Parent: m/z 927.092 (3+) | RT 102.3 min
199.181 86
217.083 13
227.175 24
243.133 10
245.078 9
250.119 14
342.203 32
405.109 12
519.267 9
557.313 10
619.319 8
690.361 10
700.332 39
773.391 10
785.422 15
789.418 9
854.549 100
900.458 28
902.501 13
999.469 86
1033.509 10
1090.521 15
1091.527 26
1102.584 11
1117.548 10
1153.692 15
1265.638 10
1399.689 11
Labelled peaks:
557.313 → y4
785.422 → y6 +EV
900.458 → y7 +D
227.175 → b2 +LL
342.203 → b3 +D
199.181 → a2
405.109 → int(DEC(+57.02))
Candidate sequences:
1) LLDEC(+57.02)ADC(+57.02)DLLAFIDDDEVPRER - tentative
Precursor neutral mass: 2778.254 Da

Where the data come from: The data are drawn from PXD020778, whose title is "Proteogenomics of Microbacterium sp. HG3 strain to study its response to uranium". Organism: Microbacterium sp. Conditions of this sample: strain: HG3. The protein sample was treated with trypsin for digestion. These spectra were measured on Q Exactive HF.